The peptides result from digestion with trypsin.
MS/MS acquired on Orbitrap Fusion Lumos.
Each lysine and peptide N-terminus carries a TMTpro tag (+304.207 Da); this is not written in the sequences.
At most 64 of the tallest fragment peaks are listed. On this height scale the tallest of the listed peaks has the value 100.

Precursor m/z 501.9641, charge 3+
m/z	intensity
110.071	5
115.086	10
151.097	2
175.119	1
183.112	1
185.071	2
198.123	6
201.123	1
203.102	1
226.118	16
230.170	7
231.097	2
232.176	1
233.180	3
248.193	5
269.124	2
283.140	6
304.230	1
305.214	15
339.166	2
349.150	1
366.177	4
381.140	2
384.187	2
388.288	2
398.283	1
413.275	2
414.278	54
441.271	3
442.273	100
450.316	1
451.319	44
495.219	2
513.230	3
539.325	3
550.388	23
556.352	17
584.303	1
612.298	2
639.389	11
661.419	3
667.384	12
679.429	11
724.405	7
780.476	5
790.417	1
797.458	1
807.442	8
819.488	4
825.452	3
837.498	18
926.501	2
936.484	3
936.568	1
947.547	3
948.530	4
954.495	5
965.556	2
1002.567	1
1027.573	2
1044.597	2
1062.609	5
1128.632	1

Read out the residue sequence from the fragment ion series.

Precursor m/z 501.9641, charge 3+, neutral mass 1502.870 Da.

The y ions, taken from the C-terminus, build up from water plus a proton (19.018):
y1 451.319: +432.301 = K(+304.21)
y2 550.388: +99.069 = V
y3 679.429: +129.041 = E
y4 780.476: +101.047 = T
y5 837.498: +57.022 = G
y6 965.556: +128.058 = Q
y7 1062.609: +97.053 = P
What is left from the last y ion to MH+: 441.27 = H with the terminal +304.21

b series, read from the N-terminus, starting from a proton (1.007):
b1 442.273: +441.266 = H with the terminal +304.21
b2 539.325: +97.052 = P
b3 667.384: +128.059 = Q
b4 724.405: +57.021 = G
b5 825.452: +101.047 = T
b6 954.495: +129.043 = E
Beyond the last b ion, up to the whole peptide (MH+, less water): 531.37 = a gap, perhaps K(+304.21) + V

Answer: the peptide is HPQGTEVK, with calculated mass 1502.870 Da.

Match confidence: near certain, 99%
What each peak is:
ion	m/z
b(1)	442.273
a(1)	414.278
y(1)	451.319
y(2)	550.388
y(5)	837.498
internal PQ	226.118
whole tag	305.214
b(3)	667.384
y(3)	679.429
a(3)	639.389
b(5)-H2O	807.442
b(4)	724.405
internal PQG	283.140
internal PQ-CO	198.123
y(7)	1062.609
y(4)	780.476
b(6)	954.495
H immonium	110.071
y(6)-NH3	948.530
y(5)-H2O	819.488
b(2)	539.325
y(3)-H2O	661.419
b(6)-H2O	936.484
internal PQGTE	513.230
y(6)-H2O	947.547
b(5)	825.452
internal PQGT	384.187
internal TE	231.097
y(7)-H2O	1044.597
a(6)	926.501
y(6)	965.556
internal PQGTEV	612.298
a(5)	797.458
internal TE-CO	203.102